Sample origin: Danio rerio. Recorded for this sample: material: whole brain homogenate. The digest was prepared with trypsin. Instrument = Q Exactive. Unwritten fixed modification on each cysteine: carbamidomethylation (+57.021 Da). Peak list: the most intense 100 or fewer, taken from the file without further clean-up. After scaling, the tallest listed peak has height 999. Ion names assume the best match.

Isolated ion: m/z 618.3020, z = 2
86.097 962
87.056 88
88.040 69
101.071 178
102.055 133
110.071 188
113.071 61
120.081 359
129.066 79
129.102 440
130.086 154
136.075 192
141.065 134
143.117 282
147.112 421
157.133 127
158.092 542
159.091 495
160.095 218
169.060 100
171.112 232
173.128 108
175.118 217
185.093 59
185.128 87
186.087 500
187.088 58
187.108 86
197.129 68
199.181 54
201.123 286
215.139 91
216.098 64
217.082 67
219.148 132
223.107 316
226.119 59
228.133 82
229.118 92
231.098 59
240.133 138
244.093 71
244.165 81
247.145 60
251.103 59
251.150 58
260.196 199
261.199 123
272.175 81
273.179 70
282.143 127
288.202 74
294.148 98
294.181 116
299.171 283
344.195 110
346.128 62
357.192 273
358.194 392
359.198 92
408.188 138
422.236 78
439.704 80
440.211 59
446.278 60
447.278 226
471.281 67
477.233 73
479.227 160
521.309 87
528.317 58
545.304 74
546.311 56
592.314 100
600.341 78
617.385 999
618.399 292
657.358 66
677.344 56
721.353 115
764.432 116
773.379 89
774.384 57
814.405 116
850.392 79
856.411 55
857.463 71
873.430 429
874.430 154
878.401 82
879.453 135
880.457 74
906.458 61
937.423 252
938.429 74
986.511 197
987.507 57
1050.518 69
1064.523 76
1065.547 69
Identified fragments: 86.097 -> imm L/I | 158.092 -> a2 | 186.087 -> b2 | 129.102 -> y1-H2O | 873.430 -> y8-CH4SO | 147.112 -> y1 | 299.171 -> b3 | 937.423 -> y8 | 986.511 -> y9-CH4SO | 479.227 -> y4 | 874.430 -> y8-CH4SO isotope | 130.086 -> y1-NH3 | 408.188 -> y3 | 102.055 -> imm E | 282.143 -> b3-NH3 | 721.353 -> y6 | 344.195 -> y3-CH4SO | 592.314 -> y5 | 169.060 -> b2-NH3 | 294.148 -> y2 | 87.056 -> a1 | 850.392 -> y7 | 938.429 -> y8 isotope | 1050.518 -> y9 | 657.358 -> y6-CH4SO | 187.088 -> b2 isotope | 987.507 -> y9-CH4SO isotope
Peptide candidates:
#1 NALSEELANM(ox)K | 0.99
Modified residues: oxidation on M10
Formula: C50H86N14O20S
Calculated monoisotopic mass: 1234.5864 Da
Mass error: +2.5 ppm
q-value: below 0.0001
From protein: Liprin-alpha-3 isoform X1 (ppfia3, A0AC58J2D5)
Precursor neutral mass: 1234.589 Da
Order taken from the database: N1-A2
Likely also present: VAGQDGSVVQFK [z=2] - 171.112 -> b2 | 228.133 -> b3 | 294.181 -> y2 | 422.236 -> y3 | 521.309 -> y4 | 764.432 -> y7 | 879.453 -> y8